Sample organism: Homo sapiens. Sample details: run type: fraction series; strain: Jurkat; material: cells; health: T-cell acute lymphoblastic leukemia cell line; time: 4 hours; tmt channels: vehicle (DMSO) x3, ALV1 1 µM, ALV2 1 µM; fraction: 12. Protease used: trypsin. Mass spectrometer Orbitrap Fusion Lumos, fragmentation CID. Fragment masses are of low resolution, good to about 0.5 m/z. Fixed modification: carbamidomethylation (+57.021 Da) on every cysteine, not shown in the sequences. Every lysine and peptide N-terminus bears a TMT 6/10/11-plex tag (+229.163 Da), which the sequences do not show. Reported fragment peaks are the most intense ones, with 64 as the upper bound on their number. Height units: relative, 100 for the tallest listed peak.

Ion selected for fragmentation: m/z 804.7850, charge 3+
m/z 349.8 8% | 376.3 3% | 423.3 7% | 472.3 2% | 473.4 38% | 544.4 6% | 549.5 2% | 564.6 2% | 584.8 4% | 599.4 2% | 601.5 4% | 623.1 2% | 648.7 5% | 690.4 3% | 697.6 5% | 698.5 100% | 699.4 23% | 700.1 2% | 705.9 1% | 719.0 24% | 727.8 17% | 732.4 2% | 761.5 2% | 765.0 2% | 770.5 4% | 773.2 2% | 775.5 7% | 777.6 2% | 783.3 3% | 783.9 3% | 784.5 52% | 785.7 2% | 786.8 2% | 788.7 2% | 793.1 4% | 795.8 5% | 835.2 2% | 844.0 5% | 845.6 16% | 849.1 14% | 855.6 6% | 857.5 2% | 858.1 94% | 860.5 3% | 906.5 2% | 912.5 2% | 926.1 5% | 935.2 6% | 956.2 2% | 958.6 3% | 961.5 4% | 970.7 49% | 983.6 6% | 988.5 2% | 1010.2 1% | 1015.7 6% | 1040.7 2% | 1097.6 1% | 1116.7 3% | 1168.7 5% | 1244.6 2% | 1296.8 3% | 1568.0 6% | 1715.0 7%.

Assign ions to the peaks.
y5^2+ (349.8); y1 (376.3); y6^2+ (423.3); y2 (473.4); y3 (544.4); b11^2+ (549.5); b12^2+ (584.8); b3 (599.4); y4 (601.5); b14-H2O^2+ (690.4); y5 (698.5); b15-H2O^2+ (719.0); b15^2+ (727.8); y15-H2O^2+ (770.5); b16-H2O^2+ (775.5); b6 or b16^2+ (784.5); y6 (845.6); b17-H2O^2+ (849.1); b7 (855.6); b17^2+ (858.1); b18^2+ (906.5); b19-H2O^2+ (926.1); b19^2+ (935.2); y7 (958.6); b20^2+ (970.7); b9 (983.6); y8 (1015.7); b10 (1040.7); b11 (1097.6); y9 (1116.7); b12 (1168.7); b13 (1296.8); b16 (1568.0); b17 (1715.0)

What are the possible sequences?
LQQGAGAGAGGAQTGLFPGAPK, probability 99%

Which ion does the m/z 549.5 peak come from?
The peak at m/z 549.5 belongs to b11^2+, i.e. the first 11 residues (LQQGAGAGAGG), charge 2+.

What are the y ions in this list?
y1, y2, y3, y4, y5, y6, y7, y8 and y9.

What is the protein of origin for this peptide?
Zinc finger protein ZFPM1 (ZFPM1, Q8IX07), residues 554 to 575.

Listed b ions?
b3, b7, b9, b10, b11, b12, b13, b15, b16, b17, b18, b19 and b20.